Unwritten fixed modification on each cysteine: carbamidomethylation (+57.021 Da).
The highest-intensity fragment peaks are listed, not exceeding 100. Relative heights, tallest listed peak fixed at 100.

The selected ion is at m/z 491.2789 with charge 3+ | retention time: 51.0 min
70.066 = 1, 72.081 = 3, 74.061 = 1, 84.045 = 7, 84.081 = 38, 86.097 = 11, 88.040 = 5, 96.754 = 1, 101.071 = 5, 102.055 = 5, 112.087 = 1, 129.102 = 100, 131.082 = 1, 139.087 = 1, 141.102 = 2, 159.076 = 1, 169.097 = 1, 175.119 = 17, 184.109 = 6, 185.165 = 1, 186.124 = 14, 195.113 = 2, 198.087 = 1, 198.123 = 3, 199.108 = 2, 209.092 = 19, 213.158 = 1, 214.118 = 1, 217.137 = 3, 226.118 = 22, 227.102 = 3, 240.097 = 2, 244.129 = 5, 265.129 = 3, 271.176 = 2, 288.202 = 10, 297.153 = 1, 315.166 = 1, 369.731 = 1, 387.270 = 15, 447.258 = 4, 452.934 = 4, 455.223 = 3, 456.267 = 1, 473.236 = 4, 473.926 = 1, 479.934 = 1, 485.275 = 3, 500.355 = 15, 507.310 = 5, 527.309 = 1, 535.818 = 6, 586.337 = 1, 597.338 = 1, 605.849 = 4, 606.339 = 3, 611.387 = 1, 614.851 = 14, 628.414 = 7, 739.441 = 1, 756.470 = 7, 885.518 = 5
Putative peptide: DKGTGKEQQIVIR (98%)
Modified residues: none; Formula: C62H110N20O21; Theoretical neutral mass: 1470.8154 Da; Explained intensity: 55%; Cleavages seen: 12 of 12; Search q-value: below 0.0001; Observed mass: 1470.815 Da; Residues the ladder does not order: none
Assigned peaks: 84.08 -> immonium K-NH3, 226.12 -> b2-H2O, 175.12 -> y1, 387.27 -> y3, 500.36 -> y4, 614.85 -> y11++, 86.10 -> immonium L/I, 288.20 -> y2, 628.41 -> y5, 756.47 -> y6, 84.05 -> immonium E-H2O, 535.82 -> y9++, 244.13 -> b2, 102.06 -> immonium E, 101.07 -> immonium Q, 507.31 -> y8++, 885.52 -> y7, 88.04 -> a1, 605.85 -> y11-H2O++, 452.93 -> y12+++, 72.08 -> immonium V, 606.34 -> y11-NH3++, 227.10 -> b2-NH3, 485.28 -> precursor-H2O+++, 271.18 -> y2-NH3, 586.34 -> y10++, 611.39 -> y5-NH3, 74.06 -> immonium T, 739.44 -> y6-NH3, 527.31 -> y9-NH3++, 112.09 -> immonium R-NH3, 315.17 -> internal GKE, 297.15 -> internal GKE-H2O

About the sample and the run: Sample source (organism): Trichoplax sp. H2. The sample: material: whole animals. For digestion, trypsin was used. Spectra from Q Exactive, fragmentation method HCD.